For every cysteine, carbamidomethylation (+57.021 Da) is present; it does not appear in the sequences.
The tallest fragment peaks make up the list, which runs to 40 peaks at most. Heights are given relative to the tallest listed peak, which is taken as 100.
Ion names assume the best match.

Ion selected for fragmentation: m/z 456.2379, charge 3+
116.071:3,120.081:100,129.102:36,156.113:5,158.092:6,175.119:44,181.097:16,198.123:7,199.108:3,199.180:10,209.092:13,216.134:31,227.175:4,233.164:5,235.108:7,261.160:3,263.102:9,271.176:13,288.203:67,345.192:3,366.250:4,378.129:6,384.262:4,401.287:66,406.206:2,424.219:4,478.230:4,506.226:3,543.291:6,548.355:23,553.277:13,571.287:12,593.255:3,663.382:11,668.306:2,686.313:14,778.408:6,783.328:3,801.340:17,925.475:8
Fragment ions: 120.081 immonium F, 158.092 y1-NH3+, 175.119 y1+, 198.123 internal SK-H2O, 199.108 a2+, 199.180 internal LI-CO, 209.092 b2-H2O+, 216.134 internal SK, 227.175 internal LI, 233.164 internal FL-CO, 235.108 internal FD-CO, 261.160 internal FL, 263.102 internal FD, 271.176 y2-NH3+, 288.203 y2+, 378.129 internal FDD, 384.262 y3-NH3+, 401.287 y3+, 424.219 b4-H2O+, 478.230 internal SKFD, 506.226 internal KFDD, 548.355 y4+, 571.287 b5-H2O+, 663.382 y5+, 686.313 b6-H2O+, 778.408 y6+, 801.340 b7-H2O+, 925.475 y7+
Rank 1: EPSKFDDFLIR
Assignment confidence: 99%
Close rivals: none in contention
PTMs: none; Precursor mass error: -0.7 ppm; Precursor neutral mass: 1365.692 Da

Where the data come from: Recorded for this sample: run type: standard. Tandem mass spectra were obtained by HCD. The sample consists of synthetic peptides.